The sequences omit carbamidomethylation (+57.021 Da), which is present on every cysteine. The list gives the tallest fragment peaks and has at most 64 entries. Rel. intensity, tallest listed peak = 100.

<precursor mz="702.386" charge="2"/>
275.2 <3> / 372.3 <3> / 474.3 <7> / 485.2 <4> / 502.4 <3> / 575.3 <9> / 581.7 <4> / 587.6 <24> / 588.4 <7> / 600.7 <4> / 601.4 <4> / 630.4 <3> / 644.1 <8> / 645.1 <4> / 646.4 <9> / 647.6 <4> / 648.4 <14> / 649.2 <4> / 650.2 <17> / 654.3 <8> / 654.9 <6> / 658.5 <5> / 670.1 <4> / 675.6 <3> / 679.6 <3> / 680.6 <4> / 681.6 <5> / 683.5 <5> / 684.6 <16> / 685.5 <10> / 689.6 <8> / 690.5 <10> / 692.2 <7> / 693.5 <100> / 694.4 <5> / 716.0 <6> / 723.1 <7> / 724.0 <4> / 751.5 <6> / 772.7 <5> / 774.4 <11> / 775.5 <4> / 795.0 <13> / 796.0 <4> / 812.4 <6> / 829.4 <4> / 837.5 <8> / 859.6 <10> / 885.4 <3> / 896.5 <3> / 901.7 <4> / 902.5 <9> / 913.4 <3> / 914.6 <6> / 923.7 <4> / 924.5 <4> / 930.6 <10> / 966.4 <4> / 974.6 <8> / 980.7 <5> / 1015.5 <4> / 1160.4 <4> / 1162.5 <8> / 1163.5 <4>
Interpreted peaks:
* 275.2 = y2 +QK
* 575.3 = y5 +TAQ
* 646.4 = y6 +A
* 774.4 = y7 +Q
* 902.5 = y8 +Q
* 1015.5 = y9 +L
* 1162.5 = y10 +F
* 502.4 = b4
* 630.4 = b5 +Q
* 829.4 = b7 +QA
* 930.6 = b8 +T
* 372.3 = b3-17
* 485.2 = b4-17
* 812.4 = b7-17
* 913.4 = b8-17
* 693.5 = precursor-18^2+
* 775.5 = y7 iso1
* 1163.5 = y10 iso1
Call: QIFLQQATAQQK
Conf.: confident, 99%
Other contenders: nothing close
Modified residues: none
Chemical formula: C62H102N18O19
Bond coverage: 8 of 11
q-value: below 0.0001
Precursor neutral mass: 1402.757 Da
Residues whose order the peaks leave open: Q1-I2, A9-Q10, Q11-K12

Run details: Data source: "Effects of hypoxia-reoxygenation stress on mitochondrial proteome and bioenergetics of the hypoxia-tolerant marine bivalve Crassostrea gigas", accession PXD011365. Biological source: Magallana gigas. Sample conditions: material: gill mitochondria; extract: phosphoprotein-enriched mitochondrial proteins. Peptides were produced with trypsin as the protease. Expect fragment mass errors of up to 0.5 m/z.